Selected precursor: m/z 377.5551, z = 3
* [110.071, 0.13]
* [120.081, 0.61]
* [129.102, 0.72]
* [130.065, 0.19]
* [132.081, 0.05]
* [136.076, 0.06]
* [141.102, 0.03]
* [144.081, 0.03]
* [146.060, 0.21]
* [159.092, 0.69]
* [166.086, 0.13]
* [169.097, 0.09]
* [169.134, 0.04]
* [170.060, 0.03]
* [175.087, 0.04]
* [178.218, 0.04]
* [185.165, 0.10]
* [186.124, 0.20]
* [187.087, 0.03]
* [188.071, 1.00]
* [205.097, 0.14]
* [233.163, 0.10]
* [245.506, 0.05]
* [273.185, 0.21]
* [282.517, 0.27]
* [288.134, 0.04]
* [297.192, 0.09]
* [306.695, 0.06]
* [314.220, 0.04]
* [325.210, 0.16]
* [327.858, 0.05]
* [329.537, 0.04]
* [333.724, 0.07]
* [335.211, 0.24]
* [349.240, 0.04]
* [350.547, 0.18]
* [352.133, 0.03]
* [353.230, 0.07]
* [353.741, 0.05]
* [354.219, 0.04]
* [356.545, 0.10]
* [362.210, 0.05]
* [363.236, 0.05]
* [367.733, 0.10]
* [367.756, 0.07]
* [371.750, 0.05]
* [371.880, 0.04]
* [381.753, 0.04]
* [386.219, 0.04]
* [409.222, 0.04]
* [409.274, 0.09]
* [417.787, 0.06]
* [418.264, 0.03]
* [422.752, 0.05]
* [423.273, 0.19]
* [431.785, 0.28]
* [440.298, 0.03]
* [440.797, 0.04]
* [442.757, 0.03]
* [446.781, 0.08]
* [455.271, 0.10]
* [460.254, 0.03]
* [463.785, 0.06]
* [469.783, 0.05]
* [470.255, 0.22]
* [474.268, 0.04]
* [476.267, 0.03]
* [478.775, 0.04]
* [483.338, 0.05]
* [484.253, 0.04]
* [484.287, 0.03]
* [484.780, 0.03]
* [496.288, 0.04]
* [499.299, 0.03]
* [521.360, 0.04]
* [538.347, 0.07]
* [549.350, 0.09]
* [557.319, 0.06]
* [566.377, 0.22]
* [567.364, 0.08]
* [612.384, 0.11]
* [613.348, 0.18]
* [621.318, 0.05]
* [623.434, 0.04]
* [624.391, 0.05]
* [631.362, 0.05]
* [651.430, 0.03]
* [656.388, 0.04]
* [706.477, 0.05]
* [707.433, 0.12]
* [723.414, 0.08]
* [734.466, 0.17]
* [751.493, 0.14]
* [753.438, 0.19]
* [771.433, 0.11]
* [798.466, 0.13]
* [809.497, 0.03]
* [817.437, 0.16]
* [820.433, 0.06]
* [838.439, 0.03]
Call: KGKPVRIM[Oxidation]W 99%
Theoretical neutral mass: 1129.6430 Da
Cleavages seen: 6 of 8
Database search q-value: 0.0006
Residues the ladder does not order: K1-G2, P4-V5
Matched peaks: imm(W) 159.092, b2-NH3 169.097, b2 186.124, y1-H2O 187.087, y1 205.097, y2-CH4SO 288.134, b3-NH3 297.192, b3 314.220, b6-NH3++ 325.210, b6++ 333.724, y2 352.133, precursor-NH3+++ 371.880, b7-NH3++ 381.753, y6++ 409.222, b8-NH3++ 455.271, b8++ 463.785, y4-CH4SO 557.319, y4 621.318, y5-CH4SO 656.388, y6-CH4SO 753.438, y6 817.437

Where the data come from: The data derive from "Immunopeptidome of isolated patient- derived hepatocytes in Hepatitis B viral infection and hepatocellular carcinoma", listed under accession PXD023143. Species sampled: Homo sapiens. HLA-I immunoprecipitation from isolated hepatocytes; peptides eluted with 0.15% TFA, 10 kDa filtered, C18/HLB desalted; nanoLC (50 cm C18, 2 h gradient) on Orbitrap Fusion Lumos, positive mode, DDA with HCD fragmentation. Conditions of this sample: extract: HLA-I bound peptides (immunoprecipitation). No protease digestion was performed before the peptides were measured. Tandem mass spectra were obtained on Orbitrap Fusion Lumos by means of HCD fragmentation.